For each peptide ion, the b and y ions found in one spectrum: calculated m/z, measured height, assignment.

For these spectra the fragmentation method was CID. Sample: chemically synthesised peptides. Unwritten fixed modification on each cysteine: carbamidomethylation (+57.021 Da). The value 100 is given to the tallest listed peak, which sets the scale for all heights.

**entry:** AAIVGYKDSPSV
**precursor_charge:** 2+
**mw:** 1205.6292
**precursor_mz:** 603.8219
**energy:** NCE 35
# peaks
205.1183 ... 15 "y2"
256.1656 ... 21 "b3"
302.1711 ... 17 "y3"
316.6661 ... 1 "y6^2+"
352.2105 ... 2 "b7^2+"
355.2340 ... 22 "b4"
389.2031 ... 4 "y4"
398.1978 ... 2 "y7^2+"
409.7240 ... 1 "b8^2+"
412.2554 ... 12 "b5"
426.7085 ... 3 "y8^2+"
453.2400 ... 3 "b9^2+"
476.2427 ... 16 "y9^2+"
501.7664 ... 13 "b10^2+"
504.2300 ... 6 "y5"
532.7848 ... 37 "y10^2+"
545.2824 ... 22 "b11^2+"
568.3033 ... 16 "y11^2+"
575.3188 ... 78 "b6"
632.3250 ... 16 "y6"
703.4138 ... 12 "b7"
795.3883 ... 44 "y7"
818.4407 ... 7 "b8"
852.4098 ... 100 "y8"
905.4727 ... 30 "b9"
951.4782 ... 40 "y9"
1002.5255 ... 7 "b10"
1064.5623 ... 2 "y10"
1089.5575 ... 2 "b11"

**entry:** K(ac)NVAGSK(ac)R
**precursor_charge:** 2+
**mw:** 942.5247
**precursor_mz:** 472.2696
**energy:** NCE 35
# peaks
175.1190 ... 3 "y1"
256.6450 ... 1 "b5^2+"
285.1557 ... 41 "b2"
345.2245 ... 7 "y2"
384.2242 ... 66 "b3"
385.2138 ... 12 "b7^2+"
432.2565 ... 11 "y3"
455.2613 ... 34 "b4"
489.2780 ... 75 "y4"
512.2827 ... 3 "b5"
560.3151 ... 100 "y5"
599.3148 ... 2 "b6"
659.3835 ... 49 "y6"
769.4203 ... 2 "b7"
773.4265 ... 7 "y7"

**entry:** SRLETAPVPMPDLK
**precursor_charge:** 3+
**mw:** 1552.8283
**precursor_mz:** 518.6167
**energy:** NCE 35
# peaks
260.1969 ... 7 "y2"
329.6796 ... 7 "b6^2+"
350.6885 ... 61 "y6^2+"
378.2060 ... 42 "b7^2+"
427.7402 ... 99 "b8^2+"
448.7491 ... 61 "y8^2+"
472.2766 ... 4 "y4"
476.2665 ... 2 "b9^2+"
484.2677 ... 1 "y9^2+"
486.2671 ... 2 "b4"
541.7868 ... 2 "b10^2+"
587.3148 ... 1 "b5"
603.3171 ... 1 "y5"
647.8267 ... 3 "b12^2+"
658.3519 ... 39 "b6"
700.3698 ... 100 "y6"
799.4382 ... 2 "y7"
854.4730 ... 30 "b8"
896.4910 ... 7 "y8"

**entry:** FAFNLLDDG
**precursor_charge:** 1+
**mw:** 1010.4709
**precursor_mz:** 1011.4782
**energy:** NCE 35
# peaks
366.1812 ... 1 "b3"
419.1772 ... 2 "y4"
480.2242 ... 6 "b4"
532.2613 ... 5 "y5"
593.3082 ... 38 "b5"
646.3043 ... 11 "y6"
706.3923 ... 60 "b6"
793.3727 ... 24 "y7"
821.4192 ... 72 "b7"
864.4098 ... 1 "y8"
936.4462 ... 100 "b8"

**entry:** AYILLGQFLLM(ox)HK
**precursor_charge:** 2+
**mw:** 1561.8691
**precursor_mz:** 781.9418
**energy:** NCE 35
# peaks
235.1077 ... 8 "b2"
284.1717 ... 5 "y2"
348.1918 ... 31 "b3"
431.2071 ... 19 "y3"
461.2758 ... 29 "b4"
466.7548 ... 1 "y7^2+"
495.2655 ... 3 "y8^2+"
544.2912 ... 23 "y4"
551.8075 ... 9 "y9^2+"
574.3599 ... 16 "b5"
608.3495 ... 29 "y10^2+"
631.3813 ... 6 "b6"
657.3752 ... 14 "y5"
664.8916 ... 27 "y11^2+"
708.8890 ... 2 "b12^2+"
746.4232 ... 5 "y12^2+"
759.4399 ... 8 "b7"
804.4437 ... 17 "y6"
906.5084 ... 12 "b8"
932.5023 ... 11 "y7"
989.5237 ... 100 "y8"
1019.5924 ... 15 "b9"
1102.6078 ... 34 "y9"
1132.6765 ... 10 "b10"
1215.6918 ... 15 "y10"
1279.7119 ... 5 "b11"
1328.7759 ... 1 "y11"
1416.7708 ... 5 "b12"

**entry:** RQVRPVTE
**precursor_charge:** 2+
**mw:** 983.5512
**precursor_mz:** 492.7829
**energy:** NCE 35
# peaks
148.0604 ... 12 "y1"
249.1081 ... 84 "y2"
270.6719 ... 11 "b4^2+"
285.1670 ... 2 "b2"
319.1983 ... 1 "b5^2+"
350.7030 ... 3 "y6^2+"
368.7325 ... 16 "b6^2+"
384.2354 ... 43 "b3"
414.7323 ... 74 "y7^2+"
419.2563 ... 100 "b7^2+"
445.2293 ... 59 "y4"
540.3365 ... 45 "b4"
601.3304 ... 13 "y5"
700.3988 ... 30 "y6"
828.4574 ... 64 "y7"

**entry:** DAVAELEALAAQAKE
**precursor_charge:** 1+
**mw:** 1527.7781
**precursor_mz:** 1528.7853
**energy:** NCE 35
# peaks
486.2195 ... 3 "b5"
546.2882 ... 3 "y5"
599.3035 ... 11 "b6"
617.3253 ... 18 "y6"
728.3461 ... 16 "b7"
730.4094 ... 15 "y7"
799.3832 ... 67 "b8"
801.4465 ... 19 "y8"
912.4673 ... 87 "b9"
930.4891 ... 7 "y9"
983.5044 ... 75 "b10"
1043.5731 ... 18 "y10"
1054.5415 ... 4 "b11"
1172.6157 ... 6 "y11"
1182.6001 ... 100 "b12"
1243.6528 ... 12 "y12"
1253.6372 ... 2 "b13"
1342.7213 ... 7 "y13"
1413.7584 ... 42 "y14"

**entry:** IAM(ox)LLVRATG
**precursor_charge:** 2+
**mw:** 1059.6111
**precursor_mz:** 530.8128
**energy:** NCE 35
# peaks
177.0870 ... 6 "y2"
185.1284 ... 3 "b2"
248.1241 ... 4 "y3"
332.1638 ... 11 "b3"
404.2252 ... 42 "y4"
407.2544 ... 10 "b7^2+"
438.7522 ... 41 "y8^2+"
442.7729 ... 25 "b8^2+"
445.2479 ... 21 "b4"
474.2708 ... 13 "y9^2+"
493.2968 ... 100 "b9^2+"
503.2936 ... 67 "y5"
558.3320 ... 37 "b5"
616.3777 ... 40 "y6"
657.4004 ... 28 "b6"
729.4617 ... 29 "y7"
813.5015 ... 18 "b7"
876.4971 ... 14 "y8"
884.5386 ... 25 "b8"
947.5342 ... 3 "y9"

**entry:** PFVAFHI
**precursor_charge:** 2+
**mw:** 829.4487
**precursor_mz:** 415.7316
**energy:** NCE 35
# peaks
245.1284 ... 47 "b2"
269.1608 ... 9 "y2"
344.1969 ... 18 "b3"
350.1843 ... 65 "b6^2+"
367.2052 ... 1 "y6^2+"
487.2664 ... 28 "y4"
562.3024 ... 10 "b5"
586.3348 ... 100 "y5"
699.3613 ... 8 "b6"
733.4032 ... 19 "y6"